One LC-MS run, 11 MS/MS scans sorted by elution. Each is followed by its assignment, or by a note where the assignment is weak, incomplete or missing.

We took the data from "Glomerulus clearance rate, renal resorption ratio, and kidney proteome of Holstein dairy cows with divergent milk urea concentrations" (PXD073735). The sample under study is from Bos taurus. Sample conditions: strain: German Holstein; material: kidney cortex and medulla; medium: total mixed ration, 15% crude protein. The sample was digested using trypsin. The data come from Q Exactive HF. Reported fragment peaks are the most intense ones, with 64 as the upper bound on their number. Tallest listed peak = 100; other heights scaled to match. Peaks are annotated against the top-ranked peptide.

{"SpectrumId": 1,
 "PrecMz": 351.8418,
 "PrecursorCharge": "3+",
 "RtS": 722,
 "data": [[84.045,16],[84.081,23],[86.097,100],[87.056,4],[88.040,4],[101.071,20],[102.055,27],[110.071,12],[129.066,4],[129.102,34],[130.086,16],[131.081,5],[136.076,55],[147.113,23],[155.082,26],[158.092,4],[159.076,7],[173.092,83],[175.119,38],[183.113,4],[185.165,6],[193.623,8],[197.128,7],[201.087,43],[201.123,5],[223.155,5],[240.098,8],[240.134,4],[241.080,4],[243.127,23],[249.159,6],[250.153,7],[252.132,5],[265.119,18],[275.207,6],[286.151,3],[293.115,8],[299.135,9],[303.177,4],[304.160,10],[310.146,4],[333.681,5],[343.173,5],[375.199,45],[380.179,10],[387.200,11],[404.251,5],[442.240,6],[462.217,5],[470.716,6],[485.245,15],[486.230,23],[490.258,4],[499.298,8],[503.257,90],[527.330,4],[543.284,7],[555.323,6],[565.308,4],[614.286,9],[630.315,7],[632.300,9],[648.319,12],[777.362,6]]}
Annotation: 147.113 = y1, 275.207 = y2, 404.251 = y3, 648.319 = y5, 777.362 = y6, 470.716 = y7^2, 129.102 = y1-H2O, 130.086 = y1-NH3, 193.623 = y3-H2O^2, 630.315 = y5-H2O, 380.179 = y6-H2O^2, 249.159 = a2, 84.045 = immonium E-H2O, 84.081 = immonium K-NH3, 86.097 = immonium L/I, 88.040 = immonium D, 102.055 = immonium E, 136.076 = immonium Y
Proposed peptide: IYEEDEKK
Probability correct: 0.99
Alternative assignments: none

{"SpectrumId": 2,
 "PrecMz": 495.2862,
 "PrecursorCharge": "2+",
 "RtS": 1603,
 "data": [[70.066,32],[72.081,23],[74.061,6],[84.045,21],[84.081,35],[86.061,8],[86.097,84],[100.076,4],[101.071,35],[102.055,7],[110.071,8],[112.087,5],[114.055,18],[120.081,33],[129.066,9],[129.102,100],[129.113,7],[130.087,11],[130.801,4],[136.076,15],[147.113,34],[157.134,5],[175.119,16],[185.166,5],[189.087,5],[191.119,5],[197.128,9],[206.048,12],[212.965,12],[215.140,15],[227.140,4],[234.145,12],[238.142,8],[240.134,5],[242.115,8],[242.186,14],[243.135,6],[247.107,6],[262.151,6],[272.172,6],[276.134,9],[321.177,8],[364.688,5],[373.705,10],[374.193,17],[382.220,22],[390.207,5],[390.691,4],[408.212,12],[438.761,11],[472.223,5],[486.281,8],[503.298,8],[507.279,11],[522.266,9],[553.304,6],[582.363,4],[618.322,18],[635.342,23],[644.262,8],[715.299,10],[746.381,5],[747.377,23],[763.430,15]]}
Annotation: 147.113 = y1, 234.145 = y2, 321.177 = y3, 408.212 = y4, 507.279 = y5, 635.342 = y6, 763.430 = y7, 382.220 = y7^2, 438.761 = y8^2, 114.055 = b1, 227.140 = b2, 582.363 = b5, 129.102 = y1-H2O, 130.087 = y1-NH3, 373.705 = y7-NH3^2, 86.061 = a1, 486.281 = parent-H2O^2, 72.081 = immonium V, 84.045 = immonium Q-NH3, 84.081 = immonium K-NH3, 86.097 = immonium L/I, 101.071 = immonium Q
Proposed peptide: [Acetyl]-ALKQVSSSK
Probability correct: 0.99
Alternative assignments: none

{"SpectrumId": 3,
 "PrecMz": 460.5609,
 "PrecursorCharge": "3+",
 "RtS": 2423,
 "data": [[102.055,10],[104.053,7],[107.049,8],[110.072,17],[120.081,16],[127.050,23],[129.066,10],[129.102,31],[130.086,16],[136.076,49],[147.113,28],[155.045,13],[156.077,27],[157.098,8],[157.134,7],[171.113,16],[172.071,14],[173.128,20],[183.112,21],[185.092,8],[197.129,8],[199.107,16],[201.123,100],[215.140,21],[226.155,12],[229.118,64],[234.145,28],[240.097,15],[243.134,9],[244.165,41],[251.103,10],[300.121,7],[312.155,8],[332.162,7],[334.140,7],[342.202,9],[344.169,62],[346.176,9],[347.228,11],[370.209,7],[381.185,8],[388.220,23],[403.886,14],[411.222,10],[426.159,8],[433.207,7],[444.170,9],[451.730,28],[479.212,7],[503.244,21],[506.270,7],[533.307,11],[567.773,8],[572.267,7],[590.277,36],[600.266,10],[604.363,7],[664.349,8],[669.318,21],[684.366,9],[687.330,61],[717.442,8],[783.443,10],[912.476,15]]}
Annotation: 147.113 = y1, 244.165 = y2, 388.220 = y4, 503.244 = y5, 590.277 = y6, 687.330 = y7, 344.169 = y7^2, 229.118 = b2, 342.202 = b3, 129.102 = y1-H2O, 130.086 = y1-NH3, 226.155 = y2-H2O, 157.098 = y3-H2O^2, 370.209 = y4-H2O, 572.267 = y6-H2O, 669.318 = y7-H2O, 567.773 = y11-NH3^2, 411.222 = b4-H2O, 201.123 = a2, 171.113 = internal TP-CO, 185.092 = internal PS, 199.107 = internal TP, 215.140 = internal EI-CO, 243.134 = internal EI, 251.103 = internal SY, 444.170 = internal PSDGS, 102.055 = immonium E, 136.076 = immonium Y
Proposed peptide: VEISYTPSDGSPK
Probability correct: 0.99
Alternative assignments: none

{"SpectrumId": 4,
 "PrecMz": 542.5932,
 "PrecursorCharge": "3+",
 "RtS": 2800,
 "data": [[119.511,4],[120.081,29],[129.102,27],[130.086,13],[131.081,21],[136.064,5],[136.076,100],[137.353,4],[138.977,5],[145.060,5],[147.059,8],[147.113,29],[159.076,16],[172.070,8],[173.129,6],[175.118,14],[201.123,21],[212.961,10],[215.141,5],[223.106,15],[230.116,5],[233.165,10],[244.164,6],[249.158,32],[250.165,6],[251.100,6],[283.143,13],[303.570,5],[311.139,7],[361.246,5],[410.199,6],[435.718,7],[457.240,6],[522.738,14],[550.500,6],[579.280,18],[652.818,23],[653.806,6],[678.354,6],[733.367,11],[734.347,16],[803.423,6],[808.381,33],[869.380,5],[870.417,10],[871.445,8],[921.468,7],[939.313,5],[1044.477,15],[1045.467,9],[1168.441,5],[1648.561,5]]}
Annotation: 147.113 = y1, 361.246 = y3, 733.367 = y6, 870.417 = y7, 435.718 = y7^2, 1044.477 = y8, 522.738 = y8^2, 579.280 = y9^2, 652.818 = y10^2, 734.347 = y11^2, 159.076 = b2, 129.102 = y1-H2O, 130.086 = y1-NH3, 131.081 = a2, 223.106 = internal SY-CO, 251.100 = internal SY, 283.143 = internal YF-CO, 311.139 = internal YF, 120.081 = immonium F, 136.076 = immonium Y
Proposed peptide: ASYFIC[Propionamide]HDQETIK
Probability correct: 0.99
Alternative assignments: none

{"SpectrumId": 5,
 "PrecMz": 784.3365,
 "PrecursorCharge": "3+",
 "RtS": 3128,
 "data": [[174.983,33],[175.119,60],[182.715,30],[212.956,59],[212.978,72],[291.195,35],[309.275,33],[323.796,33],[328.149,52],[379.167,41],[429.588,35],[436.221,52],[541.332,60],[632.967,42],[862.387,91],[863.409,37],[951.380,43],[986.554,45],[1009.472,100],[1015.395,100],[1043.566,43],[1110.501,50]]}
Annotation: 175.119 = y1, 862.387 = y7, 1110.501 = y9, 1015.395 = b9, 328.149 = internal PET
Proposed peptide: HLANMM[Oxidation]GEDPETFTQEDVDR
Probability correct: 0.50
Alternative assignments: HLANM[Oxidation]MGEDPETFTQEDVDR [0.35]

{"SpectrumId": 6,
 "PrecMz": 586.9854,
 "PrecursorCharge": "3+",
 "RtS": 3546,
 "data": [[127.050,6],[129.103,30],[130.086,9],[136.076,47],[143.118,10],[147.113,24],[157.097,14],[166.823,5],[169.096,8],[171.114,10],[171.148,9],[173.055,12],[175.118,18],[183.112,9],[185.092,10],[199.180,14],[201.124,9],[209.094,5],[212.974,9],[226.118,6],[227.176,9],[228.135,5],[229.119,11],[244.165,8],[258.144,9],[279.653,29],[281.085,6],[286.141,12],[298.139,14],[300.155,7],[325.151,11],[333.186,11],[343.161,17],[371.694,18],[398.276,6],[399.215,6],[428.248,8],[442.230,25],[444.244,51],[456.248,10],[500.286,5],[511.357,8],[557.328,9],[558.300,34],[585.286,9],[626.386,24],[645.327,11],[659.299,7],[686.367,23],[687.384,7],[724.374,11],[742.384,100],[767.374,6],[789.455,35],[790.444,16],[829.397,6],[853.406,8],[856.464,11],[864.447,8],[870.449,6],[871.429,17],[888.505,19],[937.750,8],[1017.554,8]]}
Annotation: 175.118 = y1, 333.186 = y3, 558.300 = y5, 279.653 = y5^2, 645.327 = y6, 742.384 = y7, 371.694 = y7^2, 871.429 = y8, 398.276 = b4, 511.357 = b5, 626.386 = b6, 789.455 = b7, 888.505 = b8, 1017.554 = b9, 724.374 = y7-H2O, 853.406 = y8-H2O, 500.286 = b9-H2O^2, 143.118 = internal VA-CO, 157.097 = internal PS-CO, 171.114 = internal VA, 185.092 = internal PS, 201.124 = internal LD-CO, 226.118 = internal PQ, 229.119 = internal LD, 136.076 = immonium Y
Proposed peptide: KVAVLDYVEPSPQGTR
Probability correct: 0.99
Alternative assignments: none

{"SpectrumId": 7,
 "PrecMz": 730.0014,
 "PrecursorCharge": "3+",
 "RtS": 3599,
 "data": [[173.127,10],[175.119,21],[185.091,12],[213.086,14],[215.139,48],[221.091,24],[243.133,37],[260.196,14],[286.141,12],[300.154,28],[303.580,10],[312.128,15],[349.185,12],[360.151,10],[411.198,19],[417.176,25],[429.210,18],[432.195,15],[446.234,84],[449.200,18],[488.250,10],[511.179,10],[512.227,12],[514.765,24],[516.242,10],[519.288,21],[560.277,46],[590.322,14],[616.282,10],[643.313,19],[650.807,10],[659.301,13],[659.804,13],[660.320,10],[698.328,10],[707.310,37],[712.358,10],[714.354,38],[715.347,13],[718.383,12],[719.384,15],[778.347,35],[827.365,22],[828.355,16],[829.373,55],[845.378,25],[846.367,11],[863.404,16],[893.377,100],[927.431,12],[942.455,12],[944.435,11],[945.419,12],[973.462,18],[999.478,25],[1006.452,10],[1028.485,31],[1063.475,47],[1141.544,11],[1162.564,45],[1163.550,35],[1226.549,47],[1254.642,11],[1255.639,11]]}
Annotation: 175.119 = y1, 349.185 = y3, 446.234 = y4, 560.277 = y5, 707.310 = y6, 778.347 = y7, 893.377 = y8, 1006.452 = y9, 1063.475 = y10, 1226.549 = y11, 863.404 = b8, 429.210 = y4-NH3, 643.313 = y6-CH4SO, 714.354 = y7-CH4SO, 829.373 = y8-CH4SO, 999.478 = y10-CH4SO, 213.086 = b2-H2O, 360.151 = b3-H2O, 417.176 = b4-H2O, 516.242 = b5-H2O, 845.378 = b8-H2O, 846.367 = b8-NH3, 944.435 = b9-H2O, 945.419 = b9-NH3, 185.091 = internal PS, 221.091 = internal YG, 286.141 = internal GID, 300.154 = internal IDA, 449.200 = internal YGID
Proposed peptide: ETFGVNNTVYGIDAM[Oxidation]NPSSR
Probability correct: 0.99
Alternative assignments: none

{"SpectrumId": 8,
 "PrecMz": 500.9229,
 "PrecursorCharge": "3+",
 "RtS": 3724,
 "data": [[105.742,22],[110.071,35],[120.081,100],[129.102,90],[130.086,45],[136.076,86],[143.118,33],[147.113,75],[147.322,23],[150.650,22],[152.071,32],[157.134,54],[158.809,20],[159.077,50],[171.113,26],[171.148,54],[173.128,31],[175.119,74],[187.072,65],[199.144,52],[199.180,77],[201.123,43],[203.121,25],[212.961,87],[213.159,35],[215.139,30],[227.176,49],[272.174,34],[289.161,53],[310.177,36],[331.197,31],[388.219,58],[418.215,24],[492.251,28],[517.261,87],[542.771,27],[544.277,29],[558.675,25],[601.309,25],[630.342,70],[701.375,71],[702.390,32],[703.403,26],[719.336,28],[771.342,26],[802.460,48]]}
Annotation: 147.113 = y1, 331.197 = y3, 388.219 = y4, 517.261 = y5, 630.342 = y6, 701.375 = y7, 187.072 = b2, 129.102 = y1-H2O, 130.086 = y1-NH3, 159.077 = a2
Proposed peptide: DAGEGGLSLAIEGPSK
Probability correct: 0.90
Alternative assignments: none

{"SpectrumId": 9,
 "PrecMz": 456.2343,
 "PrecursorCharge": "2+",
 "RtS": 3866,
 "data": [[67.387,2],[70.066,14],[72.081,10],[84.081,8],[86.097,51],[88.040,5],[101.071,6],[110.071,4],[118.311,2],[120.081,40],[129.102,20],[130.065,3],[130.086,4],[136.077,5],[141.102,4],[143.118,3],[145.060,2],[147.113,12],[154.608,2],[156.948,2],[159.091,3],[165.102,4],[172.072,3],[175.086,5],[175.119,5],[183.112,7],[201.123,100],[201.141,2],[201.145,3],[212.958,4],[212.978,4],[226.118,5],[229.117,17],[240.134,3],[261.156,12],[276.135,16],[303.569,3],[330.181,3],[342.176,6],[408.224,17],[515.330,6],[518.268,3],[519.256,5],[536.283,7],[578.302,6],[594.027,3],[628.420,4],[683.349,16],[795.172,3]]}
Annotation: 147.113 = y1, 261.156 = y2, 408.224 = y3, 536.283 = y4, 683.349 = y5, 342.176 = y5^2, 229.117 = b2, 129.102 = y1-H2O, 130.086 = y1-NH3, 518.268 = y4-H2O, 519.256 = y4-NH3, 88.040 = a1, 201.123 = a2, 276.135 = internal FQ, 84.081 = immonium K-NH3, 86.097 = immonium L/I, 101.071 = immonium Q, 120.081 = immonium F
Proposed peptide: DLFQFNK
Probability correct: 0.99
Alternative assignments: none

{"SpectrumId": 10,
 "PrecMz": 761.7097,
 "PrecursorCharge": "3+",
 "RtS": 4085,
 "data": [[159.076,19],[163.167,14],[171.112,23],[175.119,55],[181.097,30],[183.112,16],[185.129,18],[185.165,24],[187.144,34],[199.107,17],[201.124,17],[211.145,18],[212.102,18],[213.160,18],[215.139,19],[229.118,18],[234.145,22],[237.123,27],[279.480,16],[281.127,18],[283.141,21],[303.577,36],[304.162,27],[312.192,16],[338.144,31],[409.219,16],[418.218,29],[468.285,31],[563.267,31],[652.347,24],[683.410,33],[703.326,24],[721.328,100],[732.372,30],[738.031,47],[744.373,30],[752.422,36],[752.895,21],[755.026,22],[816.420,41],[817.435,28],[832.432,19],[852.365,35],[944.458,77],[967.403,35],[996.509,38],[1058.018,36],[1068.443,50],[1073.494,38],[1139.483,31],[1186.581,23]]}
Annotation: 175.119 = y1, 418.218 = y3, 732.372 = y6, 944.458 = y8, 1073.494 = y9, 1186.581 = y10, 1058.018 = y20^2, 738.031 = y21^3, 283.141 = b4, 212.102 = internal PGG
Proposed peptide: APGGASVQNAMLLEPDKADGWR
Probability correct: 0.90
Alternative assignments: none

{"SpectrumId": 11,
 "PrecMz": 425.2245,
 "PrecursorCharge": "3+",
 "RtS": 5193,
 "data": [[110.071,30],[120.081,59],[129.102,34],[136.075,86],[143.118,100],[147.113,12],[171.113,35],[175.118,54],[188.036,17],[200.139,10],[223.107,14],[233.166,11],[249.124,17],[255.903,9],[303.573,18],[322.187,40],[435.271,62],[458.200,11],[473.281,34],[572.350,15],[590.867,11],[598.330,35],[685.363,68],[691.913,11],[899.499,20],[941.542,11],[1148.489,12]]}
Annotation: 175.118 = y1, 322.187 = y2, 435.271 = y3, 598.330 = y4, 685.363 = y5, 899.499 = y7, 171.113 = b2, 458.200 = b5-H2O, 143.118 = a2, 200.139 = a3, 120.081 = immonium F, 136.075 = immonium Y
Proposed peptide: GLGM[Oxidation]TLSYLFR
Probability correct: 0.99
Alternative assignments: none